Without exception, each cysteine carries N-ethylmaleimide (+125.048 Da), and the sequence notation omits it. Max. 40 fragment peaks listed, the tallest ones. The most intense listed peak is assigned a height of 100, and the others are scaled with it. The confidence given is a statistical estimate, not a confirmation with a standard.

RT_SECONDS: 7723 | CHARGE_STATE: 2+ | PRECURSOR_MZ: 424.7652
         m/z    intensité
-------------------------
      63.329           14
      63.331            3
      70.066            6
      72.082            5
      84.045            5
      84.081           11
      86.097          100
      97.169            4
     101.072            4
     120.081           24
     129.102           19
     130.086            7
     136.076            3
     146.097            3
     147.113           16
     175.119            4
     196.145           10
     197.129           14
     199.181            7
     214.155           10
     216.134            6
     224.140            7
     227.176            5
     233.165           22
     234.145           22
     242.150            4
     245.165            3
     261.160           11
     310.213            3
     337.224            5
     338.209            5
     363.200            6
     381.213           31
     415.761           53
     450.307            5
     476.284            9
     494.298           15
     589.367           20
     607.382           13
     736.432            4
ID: QLLIFSK
Reliability: 0.99
Other candidates: none found
Modified residues: none; Elemental formula: C41H69N9O10; Precursor error: -1.1 ppm; Matched intensity: 86%; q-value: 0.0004; From protein: Protein MON2 homolog (mon2, Q9VLT1); Protein's organism: Drosophila melanogaster
What each peak is: 147.113 y1+; 234.145 y2+; 381.213 y3+; 494.298 y4+; 607.382 y5+; 242.150 b2+; 129.102 y1-H2O+; 130.086 y1-NH3+; 216.134 y2-H2O+; 363.200 y3-H2O+; 476.284 y4-H2O+; 589.367 y5-H2O+; 224.140 b2-H2O+; 337.224 b3-H2O+; 338.209 b3-NH3+; 450.307 b4-H2O+; 101.072 a1+; 214.155 a2+; 415.761 prec-H2O++; 199.181 LL-CO internal; 227.176 LL internal; 233.165 IF-CO internal; 261.160 IF internal; 84.045 Q-NH3 immonium; 84.081 K-NH3 immonium; 86.097 L/I immonium; 120.081 F immonium

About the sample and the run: The biological material was derived from Drosophila melanogaster. The sample: strain: S2R+; material: cells; genotype: control knockdown (lacZ dsRNA). Enzyme used for proteolysis: trypsin. Instrument and fragmentation method: Q Exactive Plus, HCD.